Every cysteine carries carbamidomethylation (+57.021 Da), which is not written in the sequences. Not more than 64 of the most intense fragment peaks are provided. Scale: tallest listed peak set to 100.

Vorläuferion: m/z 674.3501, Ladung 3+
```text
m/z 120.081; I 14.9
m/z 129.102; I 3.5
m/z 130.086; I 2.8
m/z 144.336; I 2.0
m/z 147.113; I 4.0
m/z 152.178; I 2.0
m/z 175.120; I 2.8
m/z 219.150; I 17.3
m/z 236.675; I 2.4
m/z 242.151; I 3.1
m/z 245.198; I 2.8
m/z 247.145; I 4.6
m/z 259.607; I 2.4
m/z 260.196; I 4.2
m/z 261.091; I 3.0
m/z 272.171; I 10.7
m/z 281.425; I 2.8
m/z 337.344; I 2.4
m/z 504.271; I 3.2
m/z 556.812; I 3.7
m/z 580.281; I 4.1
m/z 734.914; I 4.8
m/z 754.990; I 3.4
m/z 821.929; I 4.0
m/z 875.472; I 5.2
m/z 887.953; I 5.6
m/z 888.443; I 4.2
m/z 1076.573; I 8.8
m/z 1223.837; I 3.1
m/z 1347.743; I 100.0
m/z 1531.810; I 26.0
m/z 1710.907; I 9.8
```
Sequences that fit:
  VFDQPSRNESM[+15.9949]IVEIIK (confidence 0.90)
Mods: oxidation on M11 | Calculated mass: 2020.0299 Da | Precursor mass error: -0.7 ppm | Share of listed intensity explained: 72% | Backbone bonds with an ion: 5 of 16 | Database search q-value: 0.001 | Source protein: 5'-3' exoribonuclease 1 (LOC113502334, A0A7E5WHN5) | Residues: 683-699 | Residues whose order the peaks leave open: V1-F2, D3-Q4, P5-S6, R7-I15
Labelled peaks: F immonium at 120.081, y1-H2O+ at 129.102, y1-NH3+ at 130.086, y1+ at 147.113, a2+ at 219.150, b2+ at 247.145, y2+ at 260.196, y14-NH3++ at 821.929, y15++ at 887.953, y11+ at 1347.743, y13+ at 1531.810, y15-CH4SO+ at 1710.907

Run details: The study covers Spodoptera frugiperda and Trichoplusia ni. Cleaved with trypsin. Note that fragments of known charge are reported as if singly charged.